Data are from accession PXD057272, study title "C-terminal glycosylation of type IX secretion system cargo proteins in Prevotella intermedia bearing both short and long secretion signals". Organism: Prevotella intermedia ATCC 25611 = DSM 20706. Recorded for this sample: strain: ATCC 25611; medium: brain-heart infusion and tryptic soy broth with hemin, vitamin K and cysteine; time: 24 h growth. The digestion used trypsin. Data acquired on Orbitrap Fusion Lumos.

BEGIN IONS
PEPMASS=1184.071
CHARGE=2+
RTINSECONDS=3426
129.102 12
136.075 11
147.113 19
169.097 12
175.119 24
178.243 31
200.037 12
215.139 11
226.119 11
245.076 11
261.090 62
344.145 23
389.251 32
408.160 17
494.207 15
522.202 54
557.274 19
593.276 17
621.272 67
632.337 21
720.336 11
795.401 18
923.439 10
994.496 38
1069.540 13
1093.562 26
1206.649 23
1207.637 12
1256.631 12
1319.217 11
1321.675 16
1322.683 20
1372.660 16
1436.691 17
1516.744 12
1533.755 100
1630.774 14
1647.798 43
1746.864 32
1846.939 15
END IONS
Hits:
  (+26)-SM(ox)FNVVNPDDIVAQYGADTLR	fairly high, 90%
Calculated mass: 2366.1213 Da
Protein: Leucine--tRNA ligase (leuS, A0A2M8MBA4)
Residues: 731-751
Taxon: Prevotella intermedia
Neutral mass: 2366.127 Da
Annotated peaks:
1533.755 y14+
621.272 b5+
261.090 b2+
522.202 b4+
1647.798 y15+
994.496 y9+
389.251 y3+
1746.864 y16+
1093.562 y10+
175.119 y1+
344.145 internal DDI
1206.649 y11+
632.337 y6+
1322.683 y12+ iso1
557.274 b5-CH4SO+
795.401 y7+
1436.691 y13+
408.160 b3+
593.276 a5+
1321.675 y12+
494.207 a4+
1630.774 y15-NH3+
136.075 Imm-Y
720.336 b6+
215.139 internal TL